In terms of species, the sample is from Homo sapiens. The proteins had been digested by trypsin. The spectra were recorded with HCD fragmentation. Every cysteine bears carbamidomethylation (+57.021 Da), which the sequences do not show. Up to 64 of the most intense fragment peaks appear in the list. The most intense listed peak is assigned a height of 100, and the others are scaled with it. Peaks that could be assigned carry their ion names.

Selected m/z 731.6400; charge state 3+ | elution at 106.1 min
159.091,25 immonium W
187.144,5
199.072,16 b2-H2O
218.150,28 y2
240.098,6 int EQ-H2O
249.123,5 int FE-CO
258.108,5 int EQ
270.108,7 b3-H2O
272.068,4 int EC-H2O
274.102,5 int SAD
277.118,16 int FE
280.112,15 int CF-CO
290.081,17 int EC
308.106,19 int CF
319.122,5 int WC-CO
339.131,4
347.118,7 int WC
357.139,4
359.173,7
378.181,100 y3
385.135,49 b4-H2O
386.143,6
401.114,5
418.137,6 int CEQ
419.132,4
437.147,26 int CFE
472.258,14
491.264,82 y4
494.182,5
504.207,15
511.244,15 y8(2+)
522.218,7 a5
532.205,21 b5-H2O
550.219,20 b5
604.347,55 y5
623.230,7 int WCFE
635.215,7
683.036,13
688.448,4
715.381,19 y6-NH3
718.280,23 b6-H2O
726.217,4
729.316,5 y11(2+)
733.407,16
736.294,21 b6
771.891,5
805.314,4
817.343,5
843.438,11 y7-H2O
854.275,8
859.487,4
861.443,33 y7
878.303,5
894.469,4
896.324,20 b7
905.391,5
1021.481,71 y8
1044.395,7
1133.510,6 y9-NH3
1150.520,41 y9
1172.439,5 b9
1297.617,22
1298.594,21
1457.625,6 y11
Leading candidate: ESADFWCFECEQLLCAK, high, 99%
Modifications: only the fixed ones
Elemental formula: C95H137N23O31S3
Monoisotopic mass: 2191.9013 Da
Precursor mass error: -1.4 ppm
Cleavages seen: 10 of 16
Source protein: Protein PML (PML, P29590)
Protein positions: 134-150
Species: Homo sapiens
Precursor neutral mass: 2191.898 Da
Order not shown by the fragments: E1-F5, E11-Q12, A16-K17